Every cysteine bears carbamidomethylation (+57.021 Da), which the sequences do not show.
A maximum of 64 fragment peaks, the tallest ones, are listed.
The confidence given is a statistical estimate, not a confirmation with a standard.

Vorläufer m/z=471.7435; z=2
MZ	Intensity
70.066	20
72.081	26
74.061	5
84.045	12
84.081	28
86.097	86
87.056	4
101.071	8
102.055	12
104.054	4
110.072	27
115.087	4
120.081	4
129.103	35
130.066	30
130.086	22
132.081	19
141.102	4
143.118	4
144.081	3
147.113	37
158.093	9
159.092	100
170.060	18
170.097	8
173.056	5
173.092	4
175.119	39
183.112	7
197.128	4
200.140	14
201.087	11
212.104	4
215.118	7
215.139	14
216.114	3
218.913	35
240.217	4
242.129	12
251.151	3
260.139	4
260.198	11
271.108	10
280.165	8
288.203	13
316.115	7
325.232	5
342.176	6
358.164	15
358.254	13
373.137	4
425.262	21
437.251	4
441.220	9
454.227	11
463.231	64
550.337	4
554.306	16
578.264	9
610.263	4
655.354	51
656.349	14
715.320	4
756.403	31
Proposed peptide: WTTEHIR (near certain, 99%)
Formula: C42H63N13O12
Calculated mass: 941.4719 Da
Precursor error: +0.6 ppm
Matched intensity: 48%
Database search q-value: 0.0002
Source protein: Integrin alpha-PS2 (if, P12080)
Position in protein: 385-391
Order taken from the database: none
What each peak is: immonium T at 74.06; immonium E-18 at 84.05; immonium L/I at 86.10; immonium E at 102.06; immonium H at 110.07; y1-17 at 158.09; immonium W at 159.09; y1 at 175.12; HI internal at 251.15; a2 at 260.14; y2 at 288.20; y3 at 425.26; p-17(2+) at 463.23; y4 at 554.31; y5 at 655.35; y6 at 756.40

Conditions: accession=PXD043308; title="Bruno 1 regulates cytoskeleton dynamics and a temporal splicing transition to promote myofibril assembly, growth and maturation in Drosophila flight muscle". The sample originates from Drosophila melanogaster. Sample details: material: flight muscle. The peptides come from proteins digested with trypsin. Spectra were recorded on Q Exactive HF using HCD fragmentation.